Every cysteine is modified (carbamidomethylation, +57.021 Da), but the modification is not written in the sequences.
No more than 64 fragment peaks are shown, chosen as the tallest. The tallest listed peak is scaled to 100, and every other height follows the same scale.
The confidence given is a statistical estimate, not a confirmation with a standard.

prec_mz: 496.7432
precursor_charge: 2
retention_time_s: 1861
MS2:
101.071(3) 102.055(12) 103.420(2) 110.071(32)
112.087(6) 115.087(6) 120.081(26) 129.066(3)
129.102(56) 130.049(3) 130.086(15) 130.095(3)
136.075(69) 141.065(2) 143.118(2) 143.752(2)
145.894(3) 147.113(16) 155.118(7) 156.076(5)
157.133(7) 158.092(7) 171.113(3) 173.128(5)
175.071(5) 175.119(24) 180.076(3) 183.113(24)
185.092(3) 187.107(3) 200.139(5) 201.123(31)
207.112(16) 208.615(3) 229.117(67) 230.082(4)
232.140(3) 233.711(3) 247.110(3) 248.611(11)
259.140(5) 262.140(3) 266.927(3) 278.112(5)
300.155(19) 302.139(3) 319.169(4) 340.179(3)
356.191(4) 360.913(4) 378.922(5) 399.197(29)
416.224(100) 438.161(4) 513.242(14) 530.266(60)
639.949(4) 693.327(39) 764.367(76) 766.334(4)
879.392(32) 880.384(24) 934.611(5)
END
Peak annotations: 175.119 [y1 +R] | 232.140 [y2 +G] | 319.169 [y3 +S] | 416.224 [y4 +P] | 208.615 [y4²⁺] | 530.266 [y5 +N] | 693.327 [y6 +Y] | 764.367 [y7 +A] | 879.392 [y8 +D] | 229.117 [b2 +LD] | 300.155 [b3 +A] | 158.092 [y1-NH3] | 399.197 [y4-NH3] | 513.242 [y5-NH3] | 201.123 [a2] | 185.092 [internal PS] | 278.112 [internal YN] | 112.087 [Imm-R-NH3] | 136.075 [Imm-Y]
Candidates, best first:
  LDAYNPSGR, 99%
Modifications: none
Calculated mass: 991.4723 Da
Error: -0.5 ppm
Intensity explained: 62%
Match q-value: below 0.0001
Protein: Methyl-accepting transducer domain-containing protein (HMPREF9195_01856, A0AA87NRM8)

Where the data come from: The sample: material: cell pellet. The protease used was trypsin. Recorded on Q Exactive.